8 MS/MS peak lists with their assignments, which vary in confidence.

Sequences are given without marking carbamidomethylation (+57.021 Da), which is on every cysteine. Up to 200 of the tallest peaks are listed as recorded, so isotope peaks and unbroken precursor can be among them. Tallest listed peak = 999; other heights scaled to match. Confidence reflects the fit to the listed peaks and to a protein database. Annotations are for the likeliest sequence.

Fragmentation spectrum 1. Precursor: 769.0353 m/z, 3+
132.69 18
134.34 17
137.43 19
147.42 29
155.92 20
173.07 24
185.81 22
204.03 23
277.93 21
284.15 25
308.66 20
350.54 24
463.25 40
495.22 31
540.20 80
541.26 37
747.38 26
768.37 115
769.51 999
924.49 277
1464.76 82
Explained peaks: no ion series assigned
Top hit: none found

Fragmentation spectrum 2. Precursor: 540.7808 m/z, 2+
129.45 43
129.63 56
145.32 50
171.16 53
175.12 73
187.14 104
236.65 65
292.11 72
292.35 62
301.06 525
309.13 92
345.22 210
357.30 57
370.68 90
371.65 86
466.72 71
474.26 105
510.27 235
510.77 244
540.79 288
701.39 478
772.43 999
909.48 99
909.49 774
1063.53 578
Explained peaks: no ion series assigned
Top hit: no confident match

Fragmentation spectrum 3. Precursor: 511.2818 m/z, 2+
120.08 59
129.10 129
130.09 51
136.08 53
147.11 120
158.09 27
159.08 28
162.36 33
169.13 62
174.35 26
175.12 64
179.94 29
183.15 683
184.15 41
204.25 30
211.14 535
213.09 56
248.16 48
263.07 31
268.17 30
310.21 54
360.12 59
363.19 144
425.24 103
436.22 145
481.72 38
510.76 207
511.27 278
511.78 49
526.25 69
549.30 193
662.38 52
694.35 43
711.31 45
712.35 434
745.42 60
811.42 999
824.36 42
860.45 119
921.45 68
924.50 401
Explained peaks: no ion series assigned
Top hit: no reliable match

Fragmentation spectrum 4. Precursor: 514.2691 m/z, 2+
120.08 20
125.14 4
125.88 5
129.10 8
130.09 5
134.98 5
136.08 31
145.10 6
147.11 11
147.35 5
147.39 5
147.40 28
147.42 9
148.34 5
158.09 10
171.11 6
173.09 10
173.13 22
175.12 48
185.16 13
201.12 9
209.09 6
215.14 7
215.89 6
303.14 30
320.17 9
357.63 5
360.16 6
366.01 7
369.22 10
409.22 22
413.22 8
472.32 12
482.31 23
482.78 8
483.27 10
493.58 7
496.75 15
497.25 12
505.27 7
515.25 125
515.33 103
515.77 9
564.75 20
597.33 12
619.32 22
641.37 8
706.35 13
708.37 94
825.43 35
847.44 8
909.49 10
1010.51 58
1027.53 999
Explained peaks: precursor = 1027.53, y6 = 708.37, y1 = 175.12, Y immonium = 136.08, b2-NH3 = 303.14, y3 = 409.22, b5 = 619.32, F immonium = 120.08, b6 = 706.35, y1-NH3 = 158.09, b2 = 320.17, y7-NH3 = 847.44, precursor-H2O++ = 505.27, b3-NH3 = 360.16
Top hit: YRGLESFR (fairly high)

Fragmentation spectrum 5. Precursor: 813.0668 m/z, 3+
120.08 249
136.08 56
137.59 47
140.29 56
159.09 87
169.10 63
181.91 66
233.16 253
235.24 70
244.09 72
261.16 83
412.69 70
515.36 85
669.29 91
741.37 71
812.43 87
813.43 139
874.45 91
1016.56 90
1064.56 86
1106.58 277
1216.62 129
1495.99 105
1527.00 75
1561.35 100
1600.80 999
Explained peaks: y13 = 1600.80, a2 = 233.16, F immonium = 120.08, y10 = 1216.62, W immonium = 159.09, y4 = 515.36, b2 = 261.16, internal NE = 244.09
Top hit: LFNEWFPTWAEEEQDRVIK (fairly high)

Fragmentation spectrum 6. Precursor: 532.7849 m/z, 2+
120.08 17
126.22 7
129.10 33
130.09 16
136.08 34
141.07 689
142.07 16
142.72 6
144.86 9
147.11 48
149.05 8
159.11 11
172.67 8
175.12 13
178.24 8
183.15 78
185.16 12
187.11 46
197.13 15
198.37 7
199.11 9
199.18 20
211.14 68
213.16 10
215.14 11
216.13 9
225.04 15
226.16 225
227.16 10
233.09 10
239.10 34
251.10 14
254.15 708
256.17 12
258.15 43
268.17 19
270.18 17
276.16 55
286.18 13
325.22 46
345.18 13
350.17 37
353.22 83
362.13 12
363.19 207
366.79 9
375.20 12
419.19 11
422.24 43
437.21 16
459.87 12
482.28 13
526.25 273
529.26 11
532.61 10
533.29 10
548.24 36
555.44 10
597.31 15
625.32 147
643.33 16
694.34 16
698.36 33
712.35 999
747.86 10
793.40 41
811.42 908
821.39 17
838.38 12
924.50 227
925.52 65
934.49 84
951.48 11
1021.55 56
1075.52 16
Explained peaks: no ion series assigned
Top hit: not identified

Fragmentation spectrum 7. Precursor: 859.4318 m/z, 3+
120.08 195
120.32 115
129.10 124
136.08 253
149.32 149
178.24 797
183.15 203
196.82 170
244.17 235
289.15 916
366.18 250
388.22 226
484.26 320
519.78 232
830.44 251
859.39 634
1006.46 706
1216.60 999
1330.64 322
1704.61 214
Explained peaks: no ion series assigned
Top hit: no confident match

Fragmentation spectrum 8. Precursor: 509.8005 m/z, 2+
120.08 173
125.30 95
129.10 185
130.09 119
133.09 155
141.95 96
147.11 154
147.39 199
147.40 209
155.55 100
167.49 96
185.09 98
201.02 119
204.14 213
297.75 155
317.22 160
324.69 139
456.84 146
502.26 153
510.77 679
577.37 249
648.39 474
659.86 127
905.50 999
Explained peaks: no ion series assigned
Top hit: unidentified

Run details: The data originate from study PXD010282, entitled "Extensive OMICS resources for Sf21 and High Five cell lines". Species in the dataset: Spodoptera frugiperda and Trichoplusia ni. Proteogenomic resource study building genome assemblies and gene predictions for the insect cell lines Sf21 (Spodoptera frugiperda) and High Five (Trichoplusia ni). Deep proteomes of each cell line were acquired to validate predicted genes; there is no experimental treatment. Digestion: trypsin. These are deconvoluted peaks, so an ion of higher charge, the precursor included, can appear at its 1+ m/z.